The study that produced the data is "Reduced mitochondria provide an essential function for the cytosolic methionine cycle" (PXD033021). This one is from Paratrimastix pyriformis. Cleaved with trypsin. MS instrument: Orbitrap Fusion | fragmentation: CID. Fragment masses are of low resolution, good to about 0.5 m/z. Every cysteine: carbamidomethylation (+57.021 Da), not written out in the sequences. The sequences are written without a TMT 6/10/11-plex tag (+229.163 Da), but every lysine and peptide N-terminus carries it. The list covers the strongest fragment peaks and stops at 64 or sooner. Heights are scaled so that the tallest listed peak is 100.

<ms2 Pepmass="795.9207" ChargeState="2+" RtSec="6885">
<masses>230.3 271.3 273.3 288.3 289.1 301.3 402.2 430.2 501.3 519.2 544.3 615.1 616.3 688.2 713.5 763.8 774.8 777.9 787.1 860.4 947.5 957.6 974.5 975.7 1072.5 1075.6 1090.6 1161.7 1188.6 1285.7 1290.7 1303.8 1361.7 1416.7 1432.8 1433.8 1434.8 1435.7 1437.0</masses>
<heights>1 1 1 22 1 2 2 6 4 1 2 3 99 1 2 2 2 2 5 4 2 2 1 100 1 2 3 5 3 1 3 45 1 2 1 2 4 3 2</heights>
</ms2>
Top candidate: AEADPFSQLDLR (confidence 0.99)
Mods: only the fixed ones
Elemental formula: C67[13C]4H112N17[15N]O23
Bonds covered: 9 of 11
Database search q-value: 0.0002
Measured neutral mass: 1589.827 Da
Residues the ladder does not order: P5-F6, L11-R12
Ions assigned: y2 288.3; y8 975.7; y9 1090.6; y10 1161.7; y11 1290.7; b1 301.3; b2 430.2; b3 501.3; b4 616.3; b6 860.4; b7 947.5; b8 1075.6; b9 1188.6; b10 1303.8; y8-H2O 957.6; b10-H2O 1285.7; a1 273.3; prec-H2O++ 787.1